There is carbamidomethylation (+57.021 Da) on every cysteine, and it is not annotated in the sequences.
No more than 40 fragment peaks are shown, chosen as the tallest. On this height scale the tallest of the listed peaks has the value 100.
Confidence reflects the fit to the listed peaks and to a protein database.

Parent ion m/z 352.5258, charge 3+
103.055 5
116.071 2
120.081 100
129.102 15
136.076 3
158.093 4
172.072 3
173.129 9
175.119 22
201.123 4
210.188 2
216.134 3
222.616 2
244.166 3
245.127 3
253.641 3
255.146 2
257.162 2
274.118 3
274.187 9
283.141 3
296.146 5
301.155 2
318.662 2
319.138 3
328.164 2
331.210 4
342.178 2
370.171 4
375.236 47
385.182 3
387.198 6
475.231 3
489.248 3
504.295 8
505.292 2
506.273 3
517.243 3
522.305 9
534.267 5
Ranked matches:
#1 SKGNFFTVR	98%
Chemical formula: C48H74N14O13
Monoisotopic mass: 1054.5560 Da
Mass error: -0.4 ppm
Bond coverage: 6 of 8
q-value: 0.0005
Protein: Cysteine--tRNA ligase (cysS, Q18CD5)
Protein positions: 268-276
Precursor neutral mass: 1054.556 Da
What each peak is: 175.119 [y1]; 274.187 [y2]; 375.236 [y3]; 522.305 [y4]; 216.134 [b2]; 387.198 [b4]; 534.267 [b5]; 158.093 [y1-NH3]; 257.162 [y2-NH3]; 504.295 [y4-H2O]; 255.146 [b3-H2O]; 370.171 [b4-NH3]; 517.243 [b5-NH3]; 506.273 [a5]; 172.072 [int GN]; 173.129 [int TV-CO]; 201.123 [int TV]; 319.138 [int GNF]; 120.081 [immonium F]

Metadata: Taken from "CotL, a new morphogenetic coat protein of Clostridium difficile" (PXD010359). The sample comes from Clostridioides difficile 630. Sample details: strain: 630; material: spores; extract: total spore proteins, urea 8 M. The digestion used trypsin. Fragmentation: HCD; instrument: Q Exactive HF.